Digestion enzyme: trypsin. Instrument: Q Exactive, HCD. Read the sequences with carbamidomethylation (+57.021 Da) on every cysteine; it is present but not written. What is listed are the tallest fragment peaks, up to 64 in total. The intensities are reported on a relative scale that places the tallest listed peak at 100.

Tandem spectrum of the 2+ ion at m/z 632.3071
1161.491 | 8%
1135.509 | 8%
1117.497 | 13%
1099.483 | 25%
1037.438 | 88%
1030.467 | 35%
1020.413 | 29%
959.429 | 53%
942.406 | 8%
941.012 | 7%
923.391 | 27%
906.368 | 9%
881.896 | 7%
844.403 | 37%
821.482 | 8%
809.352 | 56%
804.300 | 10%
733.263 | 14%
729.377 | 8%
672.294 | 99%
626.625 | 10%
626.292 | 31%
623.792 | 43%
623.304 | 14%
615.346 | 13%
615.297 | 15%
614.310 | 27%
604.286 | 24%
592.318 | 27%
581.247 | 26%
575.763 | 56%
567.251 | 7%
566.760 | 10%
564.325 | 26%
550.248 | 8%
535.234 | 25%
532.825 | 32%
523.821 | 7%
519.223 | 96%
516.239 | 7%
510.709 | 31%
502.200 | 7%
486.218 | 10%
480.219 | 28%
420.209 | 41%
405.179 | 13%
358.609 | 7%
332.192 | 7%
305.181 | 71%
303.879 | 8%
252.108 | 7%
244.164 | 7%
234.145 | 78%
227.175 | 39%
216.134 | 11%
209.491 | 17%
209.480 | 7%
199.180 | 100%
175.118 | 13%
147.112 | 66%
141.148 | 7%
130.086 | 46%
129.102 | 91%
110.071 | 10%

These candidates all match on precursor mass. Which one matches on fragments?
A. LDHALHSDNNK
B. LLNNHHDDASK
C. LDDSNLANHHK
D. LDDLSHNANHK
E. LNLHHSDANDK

Candidate B: LLNNHHDDASK. How many b and y ions match? 3 for A, 20 for B, 3 for C, 3 for D and 5 for E.

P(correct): 99%
Matched peaks:
110.07  immonium H
129.10  y1-H2O
130.09  y1-NH3
147.11  y1
199.18  a2
216.13  y2-H2O
227.18  b2
234.15  y2
252.11  int. NH
305.18  y3
405.18  y7 2+
420.21  y4
480.22  b8 2+
510.71  y9-NH3 2+
519.22  y9 2+
535.23  y5
550.25  b10-H2O 2+
564.33  a5
566.76  y10-H2O 2+
567.25  y10-NH3 2+
575.76  y10 2+
592.32  b5
623.30  parent-H2O 2+
623.79  parent-NH3 2+
672.29  y6
729.38  b6
809.35  y7
844.40  b7
906.37  y8-NH3
923.39  y8
942.41  b8-NH3
959.43  b8
1020.41  y9-NH3
1030.47  b9
1037.44  y9
1099.48  b10-H2O
1117.50  b10